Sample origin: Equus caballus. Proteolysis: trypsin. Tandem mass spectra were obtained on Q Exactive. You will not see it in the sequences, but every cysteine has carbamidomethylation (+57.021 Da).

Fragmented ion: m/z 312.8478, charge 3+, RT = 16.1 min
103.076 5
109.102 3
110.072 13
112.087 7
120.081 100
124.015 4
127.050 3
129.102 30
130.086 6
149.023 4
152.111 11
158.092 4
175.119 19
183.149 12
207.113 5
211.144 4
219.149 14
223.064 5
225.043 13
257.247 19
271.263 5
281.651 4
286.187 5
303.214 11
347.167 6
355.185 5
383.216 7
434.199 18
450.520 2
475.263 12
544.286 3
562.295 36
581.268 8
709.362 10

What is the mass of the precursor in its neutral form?
The value is 935.522 Da, the product of (m/z − 1.00728) and 3.

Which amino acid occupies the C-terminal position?
Lysine, written K.

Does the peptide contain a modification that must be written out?
The answer is no.

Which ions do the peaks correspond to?
y2 (303.214) | y2^2+ (152.111) | y4 (475.263) | y5 (562.295) | y5^2+ (281.651) | y6 (709.362) | y6^2+ (355.185) | y1-H2O (129.102) | y1-NH3 (130.086) | y2-NH3 (286.187) | y5-H2O (544.286) | b2-NH3 (211.144) | R-NH3 immonium (112.087) | F immonium (120.081)

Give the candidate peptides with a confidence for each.
KVFSGDRK
P(correct): 99%